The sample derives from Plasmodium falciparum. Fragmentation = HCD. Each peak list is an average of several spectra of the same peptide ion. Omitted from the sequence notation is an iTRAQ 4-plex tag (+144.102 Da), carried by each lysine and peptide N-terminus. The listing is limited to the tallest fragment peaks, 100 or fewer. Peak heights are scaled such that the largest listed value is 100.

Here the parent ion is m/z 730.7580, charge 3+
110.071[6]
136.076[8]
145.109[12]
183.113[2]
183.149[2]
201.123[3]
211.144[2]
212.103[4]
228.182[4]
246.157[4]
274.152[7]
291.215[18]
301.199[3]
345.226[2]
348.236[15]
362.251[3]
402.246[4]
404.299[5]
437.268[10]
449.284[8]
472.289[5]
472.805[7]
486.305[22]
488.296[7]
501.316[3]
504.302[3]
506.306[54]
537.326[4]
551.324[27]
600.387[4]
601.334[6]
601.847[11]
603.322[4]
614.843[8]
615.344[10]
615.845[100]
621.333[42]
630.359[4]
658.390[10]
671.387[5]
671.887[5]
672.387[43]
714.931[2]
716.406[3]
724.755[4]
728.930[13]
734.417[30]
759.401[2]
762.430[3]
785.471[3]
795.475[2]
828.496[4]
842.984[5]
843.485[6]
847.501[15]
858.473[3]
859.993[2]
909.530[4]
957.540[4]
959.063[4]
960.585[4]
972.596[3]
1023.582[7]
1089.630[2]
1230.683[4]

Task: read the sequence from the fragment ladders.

The precursor, m/z 730.7580 with charge state 3+, has neutral mass 2189.252 Da.

Beginning at water plus a proton (19.018), read the y ions from the C-terminus:
y1 291.215: +272.197 = K(+144.10)
y2 348.236: +57.021 = G
y3 449.284: +101.048 = T
y4 506.306: +57.022 = G
y5 621.333: +115.027 = D
y6 734.417: +113.084 = L/I
y7 847.501: +113.084 = L/I
y8 960.585: +113.084 = L/I
y9 1089.630: +129.045 = E
What is left from the last y ion to MH+: 1100.63 = a gap, not read here

b series, N-terminal residue first, counted from a proton (1.007):
b1 274.152: +273.145 = E with the terminal +144.10
b3 472.289: +198.137 = possibly V + V
b4 601.334: +129.045 = E
b6 972.596: +371.262 = a gap (could be K(+144.10) + V, in either order)
b8 1230.683: +258.087 = possibly E + E

Between the cleavages of b 972.596 and y 1089.630, by the precursor mass: 129.04 = E

Sequence with mass gaps: E(198.137 Da)E(371.262 Da)EELLLDGTGK. Each L may be isoleucine.

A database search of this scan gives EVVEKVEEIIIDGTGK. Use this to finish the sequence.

The gap of 198.137 is VV, calculated 198.137.
The gap of 371.262 is K[iTRAQ4plex]V, calculated 371.265.
The whole peptide comes to 2189.252 Da, against 2189.252 measured.

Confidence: 0.99
Assignments: [(615.845, "b8^2"), (506.306, "y4"), (672.387, "b9^2"), (621.333, "y5"), (734.417, "y6"), (551.324, "b7^2"), (291.215, "y1"), (348.236, "y2"), (847.501, "y7"), (728.930, "b10^2"), (145.109, "intact tag"), (437.268, "b5^2"), (449.284, "y3"), (274.152, "b1"), (488.296, "y4-H2O"), (843.485, "b12^2 13C"), (601.334, "b4"), (842.984, "b12^2"), (472.289, "b3"), (959.063, "y15^2"), (724.755, "parent-H2O^3"), (960.585, "y8"), (600.387, "VVEK internal"), (603.322, "y5-H2O"), (246.157, "a1"), (1230.683, "b8"), (630.359, "EKVE internal"), (402.246, "EK internal"), (909.530, "y14^2"), (501.316, "VEK internal"), (716.406, "y6-H2O"), (785.471, "b11^2"), (972.596, "b6"), (795.475, "y12^2"), (1089.630, "y9"), (859.993, "y13^2"), (345.226, "a2")]